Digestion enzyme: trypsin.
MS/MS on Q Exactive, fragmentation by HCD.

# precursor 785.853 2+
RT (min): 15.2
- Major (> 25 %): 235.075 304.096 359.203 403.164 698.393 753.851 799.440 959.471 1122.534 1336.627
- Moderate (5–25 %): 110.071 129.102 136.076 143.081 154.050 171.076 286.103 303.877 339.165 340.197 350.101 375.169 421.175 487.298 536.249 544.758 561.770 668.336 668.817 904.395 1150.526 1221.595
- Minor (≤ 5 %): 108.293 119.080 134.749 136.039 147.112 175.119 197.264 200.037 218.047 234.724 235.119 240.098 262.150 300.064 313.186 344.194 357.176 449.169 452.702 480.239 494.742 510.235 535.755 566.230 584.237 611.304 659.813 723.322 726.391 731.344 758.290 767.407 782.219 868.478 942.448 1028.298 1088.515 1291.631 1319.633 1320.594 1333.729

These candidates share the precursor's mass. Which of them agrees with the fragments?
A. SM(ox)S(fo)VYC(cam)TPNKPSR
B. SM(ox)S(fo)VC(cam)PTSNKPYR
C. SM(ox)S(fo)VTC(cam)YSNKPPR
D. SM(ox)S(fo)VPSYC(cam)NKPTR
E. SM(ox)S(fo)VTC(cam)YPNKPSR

(A)
The b and y ion matches total 17 for A, 10 for B, 11 for C, 10 for D and 14 for E.

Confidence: good
Fragment assignments:
136.076 → imm. Y
171.076 → b2-CH4SO
175.119 → y1
235.075 → b2
262.150 → y2
286.103 → b3-CH4SO
313.186 → internal-KPS
340.197 → internal-PNK
350.101 → b3
359.203 → y3
421.175 → a4
449.169 → b4
480.239 → y8(2+)
487.298 → y4
561.770 → y9(2+)
611.304 → y10(2+)
659.813 → y11-H2O(2+)
668.817 → y11(2+)
698.393 → y6
753.851 → parent-CH4SO(2+)
799.440 → y7
942.448 → y8-NH3
959.471 → y8
1122.534 → y9
1221.595 → y10
1336.627 → y11